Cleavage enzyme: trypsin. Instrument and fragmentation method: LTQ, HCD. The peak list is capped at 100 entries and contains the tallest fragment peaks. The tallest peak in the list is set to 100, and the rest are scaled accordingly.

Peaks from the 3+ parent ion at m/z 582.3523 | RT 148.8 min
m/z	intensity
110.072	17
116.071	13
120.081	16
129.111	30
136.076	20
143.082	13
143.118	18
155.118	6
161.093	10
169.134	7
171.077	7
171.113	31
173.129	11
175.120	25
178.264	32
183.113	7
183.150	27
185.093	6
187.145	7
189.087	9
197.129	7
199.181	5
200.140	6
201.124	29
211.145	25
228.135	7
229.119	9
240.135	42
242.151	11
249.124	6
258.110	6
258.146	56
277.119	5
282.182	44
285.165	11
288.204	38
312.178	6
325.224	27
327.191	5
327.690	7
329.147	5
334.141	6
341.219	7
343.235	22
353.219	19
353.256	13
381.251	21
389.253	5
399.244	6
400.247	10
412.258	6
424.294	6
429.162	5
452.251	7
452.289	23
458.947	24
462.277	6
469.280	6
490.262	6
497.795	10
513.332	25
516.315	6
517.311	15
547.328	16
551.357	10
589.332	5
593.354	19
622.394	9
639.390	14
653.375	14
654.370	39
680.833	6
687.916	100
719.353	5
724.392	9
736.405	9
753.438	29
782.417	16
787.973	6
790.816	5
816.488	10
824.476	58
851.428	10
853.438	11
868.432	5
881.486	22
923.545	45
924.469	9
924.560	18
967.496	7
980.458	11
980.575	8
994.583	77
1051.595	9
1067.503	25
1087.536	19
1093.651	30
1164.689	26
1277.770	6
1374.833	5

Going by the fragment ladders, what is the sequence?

The precursor sits at m/z 582.3523 with charge 3+, so the neutral mass is 1744.035 Da.

y fragments, read from the C-terminus, starting with one water and one proton (19.018):
y1 175.120: +156.102 = R
y2 288.204: +113.084 = L/I
y3 389.253: +101.049 = T
y4 517.311: +128.058 = Q
y5 654.370: +137.059 = H
y6 753.438: +99.068 = V
y7 824.476: +71.038 = A
y8 923.545: +99.069 = V
y9 994.583: +71.038 = A
y10 1093.651: +99.068 = V
y11 1164.689: +71.038 = A
y12 1277.770: +113.081 = L/I
y13 1374.833: +97.063 = P
Step from the final y ion to the whole peptide (MH+): 370.21 = residues left unassigned

b ions read from the N-terminal end; the starting point is a proton (1.007):
b2 171.113: +170.106 = a gap that could be A + V, or G + L/I
b3 258.146: +87.033 = S

Joining the ladders at b 258.146 and y 1374.833: 113.07 = L/I

So far the sequence reads <gap 170.106>SLPLAVAVAVHQTLR, with masses in place of the unread parts. I and L are not distinguished.

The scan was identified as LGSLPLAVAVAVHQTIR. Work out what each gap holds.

LG accounts for the 170.106 gap (calc. 170.106).
Whole peptide: calculated 1744.036 Da, measured 1744.035.

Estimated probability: 0.99
Fragment annotation: 175.120 y1 +R, 288.204 y2 +I, 389.253 y3 +T, 517.311 y4 +Q, 654.370 y5 +H, 327.690 y5^2, 753.438 y6 +V, 824.476 y7 +A, 923.545 y8 +V, 462.277 y8^2, 994.583 y9 +A, 497.795 y9^2, 1093.651 y10 +V, 547.328 y10^2, 1164.689 y11 +A, 1277.770 y12 +L, 639.390 y12^2, 1374.833 y13 +P, 687.916 y13^2, 787.973 y15^2 +SL, 816.488 y16^2 +G, 171.113 b2 +LG, 258.146 b3 +S, 240.135 b3-H2O, 353.219 b4-H2O, 143.118 a2, 173.129 SL-CO internal, 183.113 SL-H2O internal, 183.150 LP-CO internal, 201.124 SL internal, 211.145 LP internal, 242.151 AVA internal, 282.182 PLA internal, 341.219 AVAV internal, 381.251 PLAV internal, 452.289 PLAVA internal, 551.357 PLAVAV internal, 110.072 H immonium
Probable second peptide in the scan: STQVADGHDMDHYAADAAAVVEHLDLR (5+), giving 189.087 b2, 516.315 y4, 653.375 y5, 782.417 y6, 881.486 y7, 1051.595 y9